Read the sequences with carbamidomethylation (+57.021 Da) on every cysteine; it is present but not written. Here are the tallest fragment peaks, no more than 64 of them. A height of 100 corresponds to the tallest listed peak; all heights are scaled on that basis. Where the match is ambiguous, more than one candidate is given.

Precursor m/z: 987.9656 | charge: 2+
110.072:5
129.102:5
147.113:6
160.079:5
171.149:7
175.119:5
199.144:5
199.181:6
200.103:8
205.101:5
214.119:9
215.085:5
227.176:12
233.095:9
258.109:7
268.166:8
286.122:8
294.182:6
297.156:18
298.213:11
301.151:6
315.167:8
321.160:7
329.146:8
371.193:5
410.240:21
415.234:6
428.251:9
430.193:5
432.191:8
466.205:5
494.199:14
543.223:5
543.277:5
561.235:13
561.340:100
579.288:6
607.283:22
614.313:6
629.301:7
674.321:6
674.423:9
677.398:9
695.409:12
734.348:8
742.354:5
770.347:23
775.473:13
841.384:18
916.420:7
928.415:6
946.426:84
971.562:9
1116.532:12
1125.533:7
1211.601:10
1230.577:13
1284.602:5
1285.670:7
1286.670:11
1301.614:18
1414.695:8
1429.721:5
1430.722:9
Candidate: MTAQELANGIPDSGHLYAS
ID confidence: 99%
Modified residues: none
Molecular formula: C84H131N23O30S
Backbone bonds with an ion: 9 of 18
Explained peaks:
imm. H: 110.072
a2: 205.101
b2-H2O: 215.085
b2: 233.095
GIP internal: 268.166
b3-H2O: 286.122
TAQ internal: 301.151
AQE internal: 329.146
QEL internal: 371.193
TAQE internal: 430.193
b4: 432.191
PDSGH internal: 494.199
b5-H2O: 543.223
b5: 561.235
y12-NH3++: 607.283
y6-H2O: 629.301
b6: 674.321
y7: 734.348
b8-H2O: 841.384
b9: 916.420
y9-H2O: 928.415
y9: 946.426
y11: 1116.532
y12: 1230.577
y13: 1301.614
y14: 1414.695

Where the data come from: Taxonomy: Homo sapiens. The sample: material: bladder tissue; method: LC-MS/MS, Q Exactive HF. The technique used to fragment the peptides was HCD.